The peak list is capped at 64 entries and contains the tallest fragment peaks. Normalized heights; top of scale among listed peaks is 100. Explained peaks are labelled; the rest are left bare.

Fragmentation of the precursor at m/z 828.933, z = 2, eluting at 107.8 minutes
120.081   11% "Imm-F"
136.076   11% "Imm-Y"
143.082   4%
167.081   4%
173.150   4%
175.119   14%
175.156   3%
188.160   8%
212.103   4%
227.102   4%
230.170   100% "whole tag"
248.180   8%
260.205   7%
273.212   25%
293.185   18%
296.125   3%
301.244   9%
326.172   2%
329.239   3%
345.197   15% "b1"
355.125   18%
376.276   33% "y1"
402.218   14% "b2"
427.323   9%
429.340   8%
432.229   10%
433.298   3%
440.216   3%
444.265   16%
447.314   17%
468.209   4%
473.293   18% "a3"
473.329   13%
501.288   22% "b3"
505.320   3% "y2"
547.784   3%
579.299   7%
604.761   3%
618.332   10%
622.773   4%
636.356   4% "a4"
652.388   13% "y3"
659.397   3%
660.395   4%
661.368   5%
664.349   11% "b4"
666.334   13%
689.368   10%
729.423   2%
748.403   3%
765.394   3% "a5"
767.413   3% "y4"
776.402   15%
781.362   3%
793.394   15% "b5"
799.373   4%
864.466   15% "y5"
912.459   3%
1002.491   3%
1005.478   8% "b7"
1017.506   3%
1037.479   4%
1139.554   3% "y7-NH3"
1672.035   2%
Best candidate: [TMT6plex]-DGVYEPDFEK[TMT6plex] [very strong]
Elemental formula: C70[13C]8H115N13[15N]2O24
Explained intensity: 48%
Bonds covered: 9 of 9

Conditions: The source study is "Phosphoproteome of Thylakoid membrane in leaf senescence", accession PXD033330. The sample material stems from Arabidopsis thaliana. The study asks how the thylakoid kinase STN7 affects leaf senescence in Arabidopsis. Thylakoid membrane proteomes and phosphoproteomes from wild type and stn7 mutant leaves across senescence were compared using 6-plex TMT labelling, with all conditions mixed in each run. Conditions of this sample: material: leaf thylakoid membrane; extract: phosphopeptides (Fe3+-NTA IMAC enrichment); fraction: 03. Digestion of the proteins employed trypsin. Source instrument: Q Exactive.